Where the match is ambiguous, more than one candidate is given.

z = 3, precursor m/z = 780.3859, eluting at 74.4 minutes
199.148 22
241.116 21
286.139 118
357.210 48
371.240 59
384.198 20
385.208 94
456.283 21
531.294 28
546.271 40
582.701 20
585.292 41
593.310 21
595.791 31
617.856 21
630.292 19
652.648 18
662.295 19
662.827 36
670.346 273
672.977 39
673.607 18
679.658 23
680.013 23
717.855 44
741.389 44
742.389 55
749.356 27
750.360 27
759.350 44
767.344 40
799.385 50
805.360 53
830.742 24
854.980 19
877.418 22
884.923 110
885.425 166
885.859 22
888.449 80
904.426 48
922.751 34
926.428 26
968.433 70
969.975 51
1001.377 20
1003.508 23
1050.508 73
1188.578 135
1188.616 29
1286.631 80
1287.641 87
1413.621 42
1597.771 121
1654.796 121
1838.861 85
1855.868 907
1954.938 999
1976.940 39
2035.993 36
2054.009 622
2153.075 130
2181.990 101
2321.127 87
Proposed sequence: GEVVVSNGYFVHYFAPSDVPR - almost certain, 99%
Modifications: none | Theoretical neutral mass: 2338.1382 Da | Mass error: -1.0 ppm | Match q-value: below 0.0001 | Precursor neutral mass: 2338.136 Da | Stretches of unproven order: G1-E2, H12-Y13, P16-D18, V19-R21
Explained peaks: 286.139 is b3, 357.210 is a4, 371.240 is y3, 385.208 is b4, 670.346 is y6, 717.855 is y12^2, 741.389 is y7, 799.385 is y13^2, 884.923 is y15^2, 885.425 is y15^2 isotope, 888.449 is y8, 1188.578 is y10, 1287.641 is y11, 1597.771 is y13, 1654.796 is y14, 1838.861 is y16-NH3, 1855.868 is y16, 1954.938 is y17, 2035.993 is y18-H2O, 2054.009 is y18, 2153.075 is y19

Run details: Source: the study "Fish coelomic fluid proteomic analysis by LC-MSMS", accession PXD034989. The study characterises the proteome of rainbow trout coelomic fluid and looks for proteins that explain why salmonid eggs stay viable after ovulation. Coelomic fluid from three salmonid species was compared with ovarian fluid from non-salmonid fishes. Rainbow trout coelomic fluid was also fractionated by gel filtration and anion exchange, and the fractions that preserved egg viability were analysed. Enzyme used for proteolysis: trypsin. Spectra were acquired on timsTOF Pro.